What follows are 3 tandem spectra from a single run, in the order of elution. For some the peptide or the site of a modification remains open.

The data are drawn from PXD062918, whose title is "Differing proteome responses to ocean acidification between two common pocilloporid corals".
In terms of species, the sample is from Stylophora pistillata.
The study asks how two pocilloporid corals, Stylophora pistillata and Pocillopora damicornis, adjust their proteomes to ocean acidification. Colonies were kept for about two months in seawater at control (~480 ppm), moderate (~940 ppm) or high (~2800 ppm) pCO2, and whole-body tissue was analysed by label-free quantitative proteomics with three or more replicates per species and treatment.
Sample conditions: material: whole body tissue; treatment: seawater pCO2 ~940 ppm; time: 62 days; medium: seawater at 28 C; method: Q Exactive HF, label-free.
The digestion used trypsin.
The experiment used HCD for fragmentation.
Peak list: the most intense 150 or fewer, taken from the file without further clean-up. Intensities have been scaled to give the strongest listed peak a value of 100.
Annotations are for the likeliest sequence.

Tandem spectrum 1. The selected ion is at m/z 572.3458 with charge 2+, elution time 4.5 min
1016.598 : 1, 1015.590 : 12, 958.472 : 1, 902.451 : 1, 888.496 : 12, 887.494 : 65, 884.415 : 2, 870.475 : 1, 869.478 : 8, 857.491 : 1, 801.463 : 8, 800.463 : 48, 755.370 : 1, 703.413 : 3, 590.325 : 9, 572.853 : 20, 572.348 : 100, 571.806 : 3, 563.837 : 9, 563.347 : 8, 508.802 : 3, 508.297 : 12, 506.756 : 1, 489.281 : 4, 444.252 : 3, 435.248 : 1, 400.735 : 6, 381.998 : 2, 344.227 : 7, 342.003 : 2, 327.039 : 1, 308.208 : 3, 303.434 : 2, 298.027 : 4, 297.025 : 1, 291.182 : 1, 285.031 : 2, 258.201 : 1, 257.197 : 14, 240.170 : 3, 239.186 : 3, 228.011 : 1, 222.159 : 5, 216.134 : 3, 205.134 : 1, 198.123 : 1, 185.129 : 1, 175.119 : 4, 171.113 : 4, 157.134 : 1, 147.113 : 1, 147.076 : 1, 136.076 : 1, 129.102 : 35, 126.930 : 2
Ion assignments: no assignments
Putative peptide: not identified

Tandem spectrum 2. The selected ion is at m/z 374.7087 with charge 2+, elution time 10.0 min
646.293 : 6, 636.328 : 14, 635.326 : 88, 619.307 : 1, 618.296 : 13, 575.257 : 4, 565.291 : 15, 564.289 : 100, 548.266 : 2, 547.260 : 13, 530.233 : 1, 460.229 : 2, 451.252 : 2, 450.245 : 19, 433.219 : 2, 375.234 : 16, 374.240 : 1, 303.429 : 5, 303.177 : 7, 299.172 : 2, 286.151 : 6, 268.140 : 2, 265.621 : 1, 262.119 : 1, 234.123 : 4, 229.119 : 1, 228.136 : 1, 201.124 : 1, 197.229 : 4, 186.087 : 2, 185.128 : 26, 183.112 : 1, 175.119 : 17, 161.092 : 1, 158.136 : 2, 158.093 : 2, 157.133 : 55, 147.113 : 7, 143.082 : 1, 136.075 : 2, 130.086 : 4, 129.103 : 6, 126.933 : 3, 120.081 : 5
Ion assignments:
120.081: F immonium
157.133: a2
158.093: y1-17
158.136: a2 iso1
175.119: y1
185.128: b2
186.087: internal AN
299.172: b3
433.219: y4-17
450.245: y4
451.252: y4 iso1
547.260: y5-17
548.266: y5-17 iso1
564.289: y5
565.291: y5 iso1
618.296: y6-17
635.326: y6
636.328: y6 iso1
Putative peptide: LANGAFR - 65%; alternatively another sequence or form - 35%

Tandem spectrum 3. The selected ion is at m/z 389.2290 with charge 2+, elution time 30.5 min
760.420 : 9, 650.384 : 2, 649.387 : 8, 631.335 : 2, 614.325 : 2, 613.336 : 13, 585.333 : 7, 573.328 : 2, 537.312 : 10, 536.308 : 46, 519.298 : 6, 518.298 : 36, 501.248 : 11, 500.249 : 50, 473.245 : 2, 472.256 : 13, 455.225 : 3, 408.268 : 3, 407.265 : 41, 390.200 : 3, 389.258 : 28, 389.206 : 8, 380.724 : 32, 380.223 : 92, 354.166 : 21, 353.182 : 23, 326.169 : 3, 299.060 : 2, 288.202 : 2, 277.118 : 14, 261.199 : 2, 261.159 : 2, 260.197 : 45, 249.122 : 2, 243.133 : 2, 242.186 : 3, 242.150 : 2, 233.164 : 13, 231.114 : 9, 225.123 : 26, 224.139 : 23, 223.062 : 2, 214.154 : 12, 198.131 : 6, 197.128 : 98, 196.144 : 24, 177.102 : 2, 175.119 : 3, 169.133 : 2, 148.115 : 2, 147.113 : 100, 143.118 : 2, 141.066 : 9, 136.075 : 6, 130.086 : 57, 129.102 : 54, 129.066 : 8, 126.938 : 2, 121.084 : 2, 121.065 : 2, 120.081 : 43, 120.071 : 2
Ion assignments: no assignments
Putative peptide: unknown